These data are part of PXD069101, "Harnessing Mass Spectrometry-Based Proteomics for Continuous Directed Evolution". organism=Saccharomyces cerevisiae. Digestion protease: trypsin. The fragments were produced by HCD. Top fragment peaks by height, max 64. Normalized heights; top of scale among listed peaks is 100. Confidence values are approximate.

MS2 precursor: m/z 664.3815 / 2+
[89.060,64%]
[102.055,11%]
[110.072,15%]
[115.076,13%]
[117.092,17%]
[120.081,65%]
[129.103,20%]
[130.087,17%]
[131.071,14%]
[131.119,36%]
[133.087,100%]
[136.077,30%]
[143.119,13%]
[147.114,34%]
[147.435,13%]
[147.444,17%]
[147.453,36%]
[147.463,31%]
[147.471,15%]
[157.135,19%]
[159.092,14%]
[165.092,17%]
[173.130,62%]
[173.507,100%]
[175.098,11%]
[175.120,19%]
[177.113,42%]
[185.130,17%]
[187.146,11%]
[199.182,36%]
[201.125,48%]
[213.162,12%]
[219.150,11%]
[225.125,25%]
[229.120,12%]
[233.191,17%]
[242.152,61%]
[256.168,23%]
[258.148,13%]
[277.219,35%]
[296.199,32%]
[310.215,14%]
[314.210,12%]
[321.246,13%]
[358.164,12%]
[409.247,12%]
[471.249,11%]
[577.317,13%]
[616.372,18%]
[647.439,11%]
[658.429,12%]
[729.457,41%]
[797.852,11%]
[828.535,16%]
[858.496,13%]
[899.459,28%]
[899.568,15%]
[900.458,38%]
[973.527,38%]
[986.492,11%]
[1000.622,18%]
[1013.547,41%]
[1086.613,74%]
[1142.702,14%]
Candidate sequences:
* LQIDELLEQVK (very strong, 99%)
Theoretical neutral mass: 1326.7395 Da | Precursor error: +6.7 ppm | Share of listed intensity explained: 21% | Bonds covered: 6 of 10 | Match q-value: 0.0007 | Organism: Saccharomyces cerevisiae
Fragment annotation: 102.06 [immonium E], 129.10 [y1-H2O], 130.09 [y1-NH3], 147.11 [y1], 225.13 [b2-NH3], 242.15 [b2], 616.37 [y5], 729.46 [y6], 858.50 [y7], 973.53 [y8], 1086.61 [y9]